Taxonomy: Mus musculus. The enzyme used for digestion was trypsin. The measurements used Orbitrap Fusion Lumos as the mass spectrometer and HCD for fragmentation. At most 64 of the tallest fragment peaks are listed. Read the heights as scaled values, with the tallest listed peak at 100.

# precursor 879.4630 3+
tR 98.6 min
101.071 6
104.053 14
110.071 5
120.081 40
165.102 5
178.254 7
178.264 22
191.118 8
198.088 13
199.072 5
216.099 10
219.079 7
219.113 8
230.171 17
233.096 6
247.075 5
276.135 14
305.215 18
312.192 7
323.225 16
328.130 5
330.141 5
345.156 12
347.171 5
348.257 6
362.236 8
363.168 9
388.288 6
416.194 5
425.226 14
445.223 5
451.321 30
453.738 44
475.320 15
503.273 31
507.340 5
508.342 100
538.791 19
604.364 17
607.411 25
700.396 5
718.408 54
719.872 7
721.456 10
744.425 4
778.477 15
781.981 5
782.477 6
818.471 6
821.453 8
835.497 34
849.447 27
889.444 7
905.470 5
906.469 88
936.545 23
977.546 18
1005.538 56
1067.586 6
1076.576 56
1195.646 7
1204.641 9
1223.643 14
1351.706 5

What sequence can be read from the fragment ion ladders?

The precursor at m/z 879.4630 with charge 3+ has a neutral mass of 2635.367 Da.

The y ions, taken from the C-terminus, build up from water plus a proton (19.018):
y1 451.321: +432.303 = K(+304.21)
y2 508.342: +57.021 = G
y3 607.411: +99.069 = V
y4 721.456: +114.045 = N
y5 778.477: +57.021 = G
y6 835.497: +57.020 = G
y7 936.545: +101.048 = T
y8 1067.586: +131.041 = M
The gap from the last y ion to the whole peptide (MH+) is 1568.79, which corresponds to a gap, not read here

Series: b; read from: N-terminus; start: a proton (1.007):
b1 362.236: +361.229 = G with the terminal +304.21
b2 475.320: +113.084 = L/I
b3 604.364: +129.044 = E
b4 718.408: +114.044 = N
b5 849.447: +131.039 = M
b6 906.469: +57.022 = G
b7 1005.538: +99.069 = V
b8 1076.576: +71.038 = A
b9 1223.643: +147.067 = F
b10 1351.706: +128.063 = Q

The complement of y 1067.586 lies 218.09 from b 1351.706: tentatively A + F, or A + M(+15.99), or M + S, order unknown

Together the steps give (tmtpro)-GLENMGVAFQ<218.09>MTGGNVGK(tmtpro), with each open stretch written as its mass. L is written for L/I.

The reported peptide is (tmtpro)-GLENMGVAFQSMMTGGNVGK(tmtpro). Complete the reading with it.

218.09 Da is SM, whose residues add up to 218.073.
Peptide mass: 2635.342 Da (calculated).

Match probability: 90%
Fragment ions:
ion	m/z
y2	508.34
b6	906.47
b8	1076.58
b7	1005.54
b4	718.41
immonium F	120.08
y6	835.50
y1	451.32
b5	849.45
y3	607.41
y7	936.55
a7	977.55
whole tag	305.22
b3	604.36
b2	475.32
y5	778.48
immonium M	104.05
b9	1223.64
internal FQ	276.14
internal QS-H2O	198.09
internal FQS-H2O	345.16
internal QS	216.10
y4	721.46
internal FQS	363.17
internal AF	219.11
b1	362.24
a5	821.45
internal AF-CO	191.12
b6-NH3	889.44
a9	1195.65
internal SM	219.08
internal MT	233.10
y6-NH3	818.47
immonium Q	101.07
y8	1067.59
internal TGGN	330.14
b10	1351.71
internal AFQ	347.17
b4-H2O	700.40